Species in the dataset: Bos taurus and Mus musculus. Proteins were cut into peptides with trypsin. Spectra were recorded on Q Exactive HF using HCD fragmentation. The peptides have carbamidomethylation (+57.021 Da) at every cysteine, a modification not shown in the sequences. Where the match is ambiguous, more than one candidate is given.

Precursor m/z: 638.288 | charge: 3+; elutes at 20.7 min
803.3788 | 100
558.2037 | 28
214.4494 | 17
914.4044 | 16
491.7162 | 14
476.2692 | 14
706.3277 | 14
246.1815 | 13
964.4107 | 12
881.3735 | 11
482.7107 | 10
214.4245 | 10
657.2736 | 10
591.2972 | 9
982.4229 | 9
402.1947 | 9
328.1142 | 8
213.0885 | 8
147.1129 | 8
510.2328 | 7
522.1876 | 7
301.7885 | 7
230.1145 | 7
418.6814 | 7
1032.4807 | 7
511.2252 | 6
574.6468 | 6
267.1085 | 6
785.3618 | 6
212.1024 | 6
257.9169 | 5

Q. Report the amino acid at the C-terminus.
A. It is lysine (K).

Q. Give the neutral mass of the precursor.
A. Result 1911.842 Da; calc: (m/z − 1.00728) × 3.

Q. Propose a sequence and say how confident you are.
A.
1. DKHEGQGETQPDDTEVK - 0.99

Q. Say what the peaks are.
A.
y1	147.1129
internal TQ-H2O	212.1024
internal PD	213.0885
internal TQ	230.1145
y2	246.1815
internal HE	267.1085
internal PDD	328.1142
y7^2	402.1947
y4	476.2692
b9-H2O^2	482.7107
b9^2	491.7162
b4	510.2328
internal PDDTE	558.2037
y5	591.2972
internal PDDTEV	657.2736
y6	706.3277
y7-H2O	785.3618
y7	803.3788
b8	881.3735
y8-NH3	914.4044
b9-H2O	964.4107
b9	982.4229
y9	1032.4807